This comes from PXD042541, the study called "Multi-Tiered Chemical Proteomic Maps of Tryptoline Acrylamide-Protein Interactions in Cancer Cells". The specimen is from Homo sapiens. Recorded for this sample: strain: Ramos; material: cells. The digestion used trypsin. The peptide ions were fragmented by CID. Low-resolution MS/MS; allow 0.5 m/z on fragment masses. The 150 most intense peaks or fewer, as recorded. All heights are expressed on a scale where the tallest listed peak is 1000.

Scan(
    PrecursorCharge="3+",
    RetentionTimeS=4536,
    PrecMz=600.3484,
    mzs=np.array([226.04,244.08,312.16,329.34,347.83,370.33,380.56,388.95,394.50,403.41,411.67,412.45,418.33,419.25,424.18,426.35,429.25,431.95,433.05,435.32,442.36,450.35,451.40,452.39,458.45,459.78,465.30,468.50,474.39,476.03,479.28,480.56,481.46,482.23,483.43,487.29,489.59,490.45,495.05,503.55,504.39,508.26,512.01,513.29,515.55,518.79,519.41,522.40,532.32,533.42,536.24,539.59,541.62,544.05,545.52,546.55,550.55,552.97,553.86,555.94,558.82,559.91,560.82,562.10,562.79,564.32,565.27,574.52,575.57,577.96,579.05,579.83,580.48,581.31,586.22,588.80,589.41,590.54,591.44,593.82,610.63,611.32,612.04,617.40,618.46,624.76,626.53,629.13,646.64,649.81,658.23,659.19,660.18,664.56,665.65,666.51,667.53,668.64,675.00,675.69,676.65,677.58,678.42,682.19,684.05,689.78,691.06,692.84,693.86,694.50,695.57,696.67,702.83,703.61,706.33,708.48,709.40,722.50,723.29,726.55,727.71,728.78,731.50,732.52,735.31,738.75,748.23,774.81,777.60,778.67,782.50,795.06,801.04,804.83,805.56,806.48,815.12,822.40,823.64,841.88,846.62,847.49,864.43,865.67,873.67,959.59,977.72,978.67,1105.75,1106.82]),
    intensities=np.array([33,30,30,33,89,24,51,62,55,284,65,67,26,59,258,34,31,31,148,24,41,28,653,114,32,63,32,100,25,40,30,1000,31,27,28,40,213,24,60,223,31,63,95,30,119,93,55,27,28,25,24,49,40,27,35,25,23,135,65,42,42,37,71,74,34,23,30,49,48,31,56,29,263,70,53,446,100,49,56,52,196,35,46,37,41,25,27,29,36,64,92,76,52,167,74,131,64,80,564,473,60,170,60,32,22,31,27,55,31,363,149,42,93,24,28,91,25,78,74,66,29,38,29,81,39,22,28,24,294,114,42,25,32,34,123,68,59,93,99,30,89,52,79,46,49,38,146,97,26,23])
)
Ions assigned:
y1: 451.40
y2: 580.48
y3: 694.50
y3 2+: 347.83
y5 2+: 468.50
y6 2+: 512.01
b3: 664.56
b4: 777.60
b5 2+: 433.05
b6: 977.72
b6 2+: 489.59
b7: 1105.75
b8 2+: 610.63
b9 2+: 675.00
y3-NH3: 677.58
y4-NH3: 805.56
b5-H2O: 846.62
b6-H2O 2+: 480.56
y1 isotope: 452.39
y2 isotope: 581.31
b3 isotope: 665.65
y3-NH3 isotope: 678.42
y3 isotope: 695.57
b4 isotope: 778.67
y4-NH3 isotope: 806.48
b5-H2O isotope: 847.49
b6 isotope: 978.67
b7 isotope: 1106.82
Peptide call: [TMTpro]-MEVISLQNEK[TMTpro]
Probability correct: 99%
Modifications: a TMTpro tag on the N-terminus and a TMTpro tag on K10
Chemical formula: C66[13C]14H137N15[15N]4O24S
Theoretical neutral mass: 1798.0156 Da
Cleavages seen: 7 of 9
Observed mass: 1798.023 Da